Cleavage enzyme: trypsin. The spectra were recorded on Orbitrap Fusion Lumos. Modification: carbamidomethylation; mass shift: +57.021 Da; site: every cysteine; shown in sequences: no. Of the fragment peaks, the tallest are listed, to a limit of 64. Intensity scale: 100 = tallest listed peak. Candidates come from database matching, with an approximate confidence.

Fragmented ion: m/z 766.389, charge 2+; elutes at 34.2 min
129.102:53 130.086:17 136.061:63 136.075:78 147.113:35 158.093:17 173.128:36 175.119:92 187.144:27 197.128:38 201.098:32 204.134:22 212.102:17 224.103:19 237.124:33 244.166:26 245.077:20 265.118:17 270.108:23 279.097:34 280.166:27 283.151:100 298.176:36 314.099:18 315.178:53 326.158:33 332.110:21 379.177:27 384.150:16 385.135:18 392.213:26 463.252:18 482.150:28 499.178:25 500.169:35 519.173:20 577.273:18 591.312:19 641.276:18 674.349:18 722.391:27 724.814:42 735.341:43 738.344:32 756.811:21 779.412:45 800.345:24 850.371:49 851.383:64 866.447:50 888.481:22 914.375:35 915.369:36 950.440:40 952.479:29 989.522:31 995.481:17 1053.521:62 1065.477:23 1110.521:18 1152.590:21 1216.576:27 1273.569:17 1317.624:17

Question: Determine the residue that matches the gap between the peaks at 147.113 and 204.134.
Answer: The observed gap, 57.021, agrees with the residue mass of glycine (G), 57.021.

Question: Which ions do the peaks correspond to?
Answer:
m/z 147.113: y1 +K
m/z 204.134: y2 +G
m/z 392.213: y4 +ST
m/z 463.252: y5 +A
m/z 591.312: y6 +Q
m/z 738.344: y7 +M[+15.9949]
m/z 952.479: y9 +TL
m/z 1053.521: y10 +T
m/z 1216.576: y11 +Y
m/z 1317.624: y12 +T
m/z 129.102: y1-H2O
m/z 130.086: y1-NH3
m/z 674.349: y7-CH4SO
m/z 888.481: y9-CH4SO
m/z 989.522: y10-CH4SO
m/z 1152.590: y11-CH4SO
m/z 197.128: b2-H2O
m/z 298.176: b3-H2O
m/z 187.144: a2
m/z 136.075: imm Y

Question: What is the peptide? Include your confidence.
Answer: LTTYTTLM[+15.9949]QASTGK
Estimated probability: 0.99

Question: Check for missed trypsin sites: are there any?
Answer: The peptide contains none.

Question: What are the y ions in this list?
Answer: y1, y2, y4, y5, y6, y7, y9, y10, y11 and y12.

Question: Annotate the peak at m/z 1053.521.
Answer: At m/z 1053.521: y10, corresponding to the last 10 residues (TTLMQASTGK), charge 1+.